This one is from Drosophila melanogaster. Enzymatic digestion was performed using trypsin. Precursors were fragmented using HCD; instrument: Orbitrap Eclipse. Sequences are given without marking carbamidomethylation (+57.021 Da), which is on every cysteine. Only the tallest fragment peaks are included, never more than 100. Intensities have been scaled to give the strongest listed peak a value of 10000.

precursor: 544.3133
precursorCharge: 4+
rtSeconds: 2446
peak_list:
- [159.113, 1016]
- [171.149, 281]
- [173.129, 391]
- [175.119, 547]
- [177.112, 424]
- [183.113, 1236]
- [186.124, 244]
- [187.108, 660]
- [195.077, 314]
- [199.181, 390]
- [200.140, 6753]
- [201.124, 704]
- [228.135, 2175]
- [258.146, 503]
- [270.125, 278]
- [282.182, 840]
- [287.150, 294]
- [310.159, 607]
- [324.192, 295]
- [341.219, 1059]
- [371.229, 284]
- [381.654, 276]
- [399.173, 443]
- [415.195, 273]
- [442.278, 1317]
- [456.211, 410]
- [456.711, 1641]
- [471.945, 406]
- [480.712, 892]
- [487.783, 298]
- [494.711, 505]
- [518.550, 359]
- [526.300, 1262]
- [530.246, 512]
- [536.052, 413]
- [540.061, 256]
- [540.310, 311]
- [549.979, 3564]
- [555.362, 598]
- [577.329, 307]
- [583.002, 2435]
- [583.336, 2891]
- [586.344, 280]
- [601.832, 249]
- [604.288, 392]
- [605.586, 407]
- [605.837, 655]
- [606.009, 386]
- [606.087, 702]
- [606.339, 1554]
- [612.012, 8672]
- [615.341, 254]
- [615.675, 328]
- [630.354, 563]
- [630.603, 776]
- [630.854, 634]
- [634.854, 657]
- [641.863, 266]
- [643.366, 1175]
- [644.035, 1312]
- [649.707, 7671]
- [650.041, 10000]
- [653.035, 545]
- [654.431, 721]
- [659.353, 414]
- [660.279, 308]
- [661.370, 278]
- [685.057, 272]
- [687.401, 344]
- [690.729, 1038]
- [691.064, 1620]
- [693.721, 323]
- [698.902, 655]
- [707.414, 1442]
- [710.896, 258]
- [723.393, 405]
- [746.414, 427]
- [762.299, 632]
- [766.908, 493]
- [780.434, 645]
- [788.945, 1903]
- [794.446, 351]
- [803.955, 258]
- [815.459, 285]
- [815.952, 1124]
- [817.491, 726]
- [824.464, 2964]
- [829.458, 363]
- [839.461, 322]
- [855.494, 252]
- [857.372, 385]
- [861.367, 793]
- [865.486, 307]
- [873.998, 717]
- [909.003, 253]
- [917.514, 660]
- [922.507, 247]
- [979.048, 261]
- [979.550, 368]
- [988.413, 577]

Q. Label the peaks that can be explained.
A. y1 +R (175.119); y10 2+ (586.344); y11 2+ +N (643.366); y12 2+ +K (707.414); y12 3+ (471.945); y13 2+ +Y (788.945); y13 3+ (526.300); y14 2+ +A (824.464); y14 3+ (549.979); y15 2+ +V (873.998); y15 3+ (583.002); y16 2+ +S (917.514); y16 3+ (612.012); y17 3+ +L (649.707); y18 3+ +L (687.401); b2 +NL (228.135); b3 +L (341.219); y11-NH3 2+ (634.854); y12-NH3 2+ (698.902); y13-NH3 2+ (780.434); y14-H2O 2+ (815.459); y14-NH3 2+ (815.952); y15-NH3 2+ (865.486); y16-NH3 2+ (909.003); b3-NH3 (324.192); b16-NH3 2+ (855.494); a2 (200.140); precursor-NH3 4+ (540.061); int(SV-CO) (159.113); int(LS-CO) (173.129); int(LS-H2O) (183.113); int(SV) (187.108); int(LS) (201.124); int(SVA) (258.146); int(LSVA) (371.229); precursor-NH3 4+ 13C (540.310); y15 3+ 13C (583.336); y17 3+ 13C (650.041)

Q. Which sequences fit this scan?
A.
1) NLLSVAYKNVIGARRASWR | 99%
Probable second peptide in the scan: QWYEAHYVLPLGR, charge 3, m/z 544.62; its peaks: y4 (442.278); y5 (555.362); y6 (654.431); y7 (817.491)